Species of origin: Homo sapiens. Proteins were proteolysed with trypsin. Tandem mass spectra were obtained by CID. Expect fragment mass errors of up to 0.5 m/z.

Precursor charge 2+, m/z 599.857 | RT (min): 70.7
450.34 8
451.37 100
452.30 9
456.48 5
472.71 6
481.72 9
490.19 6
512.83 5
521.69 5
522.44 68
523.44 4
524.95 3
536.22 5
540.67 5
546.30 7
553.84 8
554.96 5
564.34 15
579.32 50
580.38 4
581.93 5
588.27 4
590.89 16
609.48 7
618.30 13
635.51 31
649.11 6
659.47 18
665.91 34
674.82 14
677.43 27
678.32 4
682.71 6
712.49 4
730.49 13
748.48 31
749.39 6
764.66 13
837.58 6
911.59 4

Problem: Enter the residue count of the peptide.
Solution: The peptide has 8 residues.

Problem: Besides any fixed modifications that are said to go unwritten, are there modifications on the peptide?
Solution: Yes. Modification entry: a TMTpro tag on K8.

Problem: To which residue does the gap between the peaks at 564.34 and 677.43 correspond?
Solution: The residue matching the gap of 113.09 is leucine or isoleucine (L/I), residue mass 113.08.

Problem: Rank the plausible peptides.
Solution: SSLFELAK[TMTpro]
Probability correct: 99%
Other contenders: -

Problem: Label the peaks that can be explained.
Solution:
y1 451.37
y2 522.44
y3 635.51
y4 764.66
y5 911.59
y5²⁺ 456.48
b5 564.34
b6 677.43
b7 748.48
b5-H2O 546.30
b6-H2O 659.47
b7-H2O 730.49
p-H2O²⁺ 590.89
y1+i 452.30
y2+i 523.44
b6+i 678.32
b7+i 749.39

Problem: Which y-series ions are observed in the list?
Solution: y1, y2, y3, y4 and y5.

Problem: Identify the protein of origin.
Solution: Sodium-coupled neutral amino acid symporter 1 (SLC38A1, Q9H2H9), residues 377 to 384.

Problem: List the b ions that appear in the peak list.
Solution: b5, b6 and b7.